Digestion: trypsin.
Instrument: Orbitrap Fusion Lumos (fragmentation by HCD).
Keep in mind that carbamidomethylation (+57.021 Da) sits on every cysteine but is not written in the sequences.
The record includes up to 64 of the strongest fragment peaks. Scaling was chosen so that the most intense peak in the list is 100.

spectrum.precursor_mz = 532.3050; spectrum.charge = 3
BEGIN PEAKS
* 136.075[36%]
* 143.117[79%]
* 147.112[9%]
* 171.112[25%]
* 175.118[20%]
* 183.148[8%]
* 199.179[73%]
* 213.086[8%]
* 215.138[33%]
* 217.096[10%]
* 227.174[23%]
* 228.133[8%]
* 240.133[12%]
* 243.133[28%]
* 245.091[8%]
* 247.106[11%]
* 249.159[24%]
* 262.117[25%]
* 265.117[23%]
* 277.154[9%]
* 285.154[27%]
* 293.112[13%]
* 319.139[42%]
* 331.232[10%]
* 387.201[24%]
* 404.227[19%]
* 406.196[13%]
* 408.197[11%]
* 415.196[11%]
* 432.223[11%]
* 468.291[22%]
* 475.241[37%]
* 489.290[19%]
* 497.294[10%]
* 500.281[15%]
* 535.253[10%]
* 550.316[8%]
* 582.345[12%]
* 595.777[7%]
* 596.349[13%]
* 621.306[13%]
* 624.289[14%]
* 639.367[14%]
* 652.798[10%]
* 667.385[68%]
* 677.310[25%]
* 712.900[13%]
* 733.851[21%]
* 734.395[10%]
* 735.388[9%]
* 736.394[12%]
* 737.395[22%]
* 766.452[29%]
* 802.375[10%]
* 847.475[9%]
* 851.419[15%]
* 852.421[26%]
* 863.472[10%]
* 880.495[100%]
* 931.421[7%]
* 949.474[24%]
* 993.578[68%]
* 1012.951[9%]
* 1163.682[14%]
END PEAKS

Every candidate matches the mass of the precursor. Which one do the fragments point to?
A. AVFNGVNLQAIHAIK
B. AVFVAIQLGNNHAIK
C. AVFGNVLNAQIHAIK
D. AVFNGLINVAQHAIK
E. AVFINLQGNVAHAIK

AVFNGLINVAQHAIK (D). For the b and y ions, the match counts are 9 for A, 7 for B, 6 for C, 15 for D and 6 for E.

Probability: 0.99
Assignments:
mz,ion
143.117,a2
147.112,y1
171.112,b2
285.154,NGL internal
319.139,FNG internal
331.232,y3
404.227,a4
408.197,AQHA internal
415.196,b4-NH3
432.223,b4
468.291,y4
497.294,y9²⁺
582.345,y11²⁺
596.349,y5
639.367,y12²⁺
667.385,y6
712.900,y13²⁺
766.452,y7
863.472,y8-NH3
880.495,y8
993.578,y9
1163.682,y11